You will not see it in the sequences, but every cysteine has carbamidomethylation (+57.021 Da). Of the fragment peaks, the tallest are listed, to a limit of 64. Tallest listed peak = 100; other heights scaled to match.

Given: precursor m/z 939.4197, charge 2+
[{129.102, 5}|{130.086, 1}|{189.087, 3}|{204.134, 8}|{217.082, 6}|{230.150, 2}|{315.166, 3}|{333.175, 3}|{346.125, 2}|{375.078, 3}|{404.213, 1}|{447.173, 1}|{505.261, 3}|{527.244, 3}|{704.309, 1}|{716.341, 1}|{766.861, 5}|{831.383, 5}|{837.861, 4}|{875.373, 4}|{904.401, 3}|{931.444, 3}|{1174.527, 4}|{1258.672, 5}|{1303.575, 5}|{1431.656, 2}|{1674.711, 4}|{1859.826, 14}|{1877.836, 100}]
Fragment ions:
m/z 204.134: y2 +GK
m/z 333.175: y3 +E
m/z 404.213: y4 +A
m/z 505.261: y5 +T
m/z 1174.527: y11
m/z 1303.575: y12 +E
m/z 716.341: y13^2+ +K
m/z 766.861: y14^2+ +T
m/z 831.383: y15^2+ +E
m/z 217.082: b2 +SE
m/z 346.125: b3 +E
m/z 447.173: b4 +T
m/z 704.309: b6 +KE
m/z 1674.711: b15
m/z 837.861: b15^2+
m/z 129.102: y1-H2O
m/z 130.086: y1-NH3
m/z 315.166: y3-H2O
m/z 189.087: a2
m/z 1877.836: prec
Sequences that fit:
* SEETKENEGFTVTAEGK and a sodium ion in place of a proton (+21.982 Da), position not fixed by the fragments	0.90
Protein: Complement C3 (C3, P01024)
Taxon: Homo sapiens
Neutral mass: 1876.825 Da

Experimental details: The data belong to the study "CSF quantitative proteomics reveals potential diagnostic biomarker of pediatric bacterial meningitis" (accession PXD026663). Sample origin: Homo sapiens. Experimental condition: material: cerebrospinal fluid. Proteins were proteolysed with trypsin. Source instrument: Q Exactive. Charge deconvolution was applied to those fragments whose charge was readable.